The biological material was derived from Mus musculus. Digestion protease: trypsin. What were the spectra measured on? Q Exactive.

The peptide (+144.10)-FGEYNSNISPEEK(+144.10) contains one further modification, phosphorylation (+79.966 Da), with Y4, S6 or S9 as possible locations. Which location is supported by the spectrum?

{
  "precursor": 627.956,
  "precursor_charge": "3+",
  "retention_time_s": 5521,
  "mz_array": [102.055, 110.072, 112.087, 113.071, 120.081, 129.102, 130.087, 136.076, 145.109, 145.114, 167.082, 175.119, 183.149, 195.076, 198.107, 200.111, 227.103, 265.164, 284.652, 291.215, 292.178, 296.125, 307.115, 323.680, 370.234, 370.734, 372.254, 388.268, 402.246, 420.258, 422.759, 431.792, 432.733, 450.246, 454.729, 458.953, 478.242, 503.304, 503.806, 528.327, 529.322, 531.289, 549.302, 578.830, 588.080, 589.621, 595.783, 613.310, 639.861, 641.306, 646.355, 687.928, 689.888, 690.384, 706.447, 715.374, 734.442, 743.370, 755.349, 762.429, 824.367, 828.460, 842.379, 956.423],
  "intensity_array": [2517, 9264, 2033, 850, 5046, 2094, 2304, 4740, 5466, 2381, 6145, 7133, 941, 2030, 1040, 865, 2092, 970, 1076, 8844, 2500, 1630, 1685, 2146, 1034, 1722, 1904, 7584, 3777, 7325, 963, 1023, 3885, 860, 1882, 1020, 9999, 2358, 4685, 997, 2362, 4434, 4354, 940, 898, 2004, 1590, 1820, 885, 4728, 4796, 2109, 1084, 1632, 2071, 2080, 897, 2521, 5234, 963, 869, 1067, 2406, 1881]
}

The evidence from b6 at 842.379 and b7 at 956.423 fits S9 and not S6. When tested against b4 at 641.306, b5 at 755.349 and b6 at 842.379, the placement at S9 holds and the placement at Y4 does not. S9 carries the modification: (+144.10)-FGEYNSNIS(+79.97)PEEK(+144.10).

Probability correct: 99%
Peak annotations: 291.215 is y1 | 420.258 is y2 | 549.302 is y3 | 646.355 is y4 | 323.680 is y4^2+ | 292.178 is b1 | 478.242 is b3 | 641.306 is b4 | 755.349 is b5 | 842.379 is b6 | 956.423 is b7 | 402.246 is y2-H2O | 531.289 is y3-H2O | 715.374 is y5-H3PO4 | 828.460 is y6-H3PO4 | 824.367 is b6-H2O | 450.246 is a3 | 613.310 is a4 | 227.103 is int(PE) | 102.055 is imm E | 120.081 is imm F | 136.076 is imm Y | 145.109 is cleaved tag